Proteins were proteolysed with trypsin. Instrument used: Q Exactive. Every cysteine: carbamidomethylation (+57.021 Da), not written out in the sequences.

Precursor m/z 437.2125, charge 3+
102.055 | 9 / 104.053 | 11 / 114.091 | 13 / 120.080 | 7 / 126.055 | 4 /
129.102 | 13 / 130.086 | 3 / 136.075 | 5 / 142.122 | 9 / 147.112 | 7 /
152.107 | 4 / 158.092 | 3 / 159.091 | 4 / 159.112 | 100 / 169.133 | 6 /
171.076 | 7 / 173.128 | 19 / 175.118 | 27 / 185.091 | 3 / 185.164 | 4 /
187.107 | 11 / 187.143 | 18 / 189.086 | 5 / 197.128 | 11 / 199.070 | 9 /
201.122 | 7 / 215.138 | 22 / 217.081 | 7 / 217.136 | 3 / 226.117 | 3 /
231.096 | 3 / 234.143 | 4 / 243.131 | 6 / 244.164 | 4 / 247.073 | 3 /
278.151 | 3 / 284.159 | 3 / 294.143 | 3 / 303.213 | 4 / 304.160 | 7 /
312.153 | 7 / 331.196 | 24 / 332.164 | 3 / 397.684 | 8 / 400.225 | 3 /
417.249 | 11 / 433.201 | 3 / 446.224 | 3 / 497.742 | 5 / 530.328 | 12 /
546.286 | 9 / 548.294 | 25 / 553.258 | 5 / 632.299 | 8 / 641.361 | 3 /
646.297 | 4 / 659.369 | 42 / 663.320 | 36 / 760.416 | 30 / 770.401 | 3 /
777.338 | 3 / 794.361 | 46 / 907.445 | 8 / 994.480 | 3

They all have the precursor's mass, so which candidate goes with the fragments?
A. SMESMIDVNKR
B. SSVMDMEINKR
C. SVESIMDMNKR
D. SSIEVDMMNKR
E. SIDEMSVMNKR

Answer: C
b and y ion matches: 4 for A, 3 for B, 11 for C, 6 for D and 7 for E.

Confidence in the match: 99%
Peak annotations: 102.06 = imm(E); 104.05 = imm(M); 158.09 = y1-NH3; 159.11 = a2; 173.13 = internal SI-CO; 175.12 = y1; 187.11 = b2; 189.09 = internal ES-CO; 199.07 = internal ES-H2O; 201.12 = internal SI; 217.08 = internal ES; 247.07 = internal MD; 303.21 = y2; 332.16 = y5^2+; 397.68 = y6^2+; 400.23 = y3-NH3; 497.74 = y8^2+; 548.29 = y4; 553.26 = y9-H2O^2+; 646.30 = y5-NH3; 663.32 = y5; 777.34 = y6-NH3; 794.36 = y6; 907.45 = y7; 994.48 = y8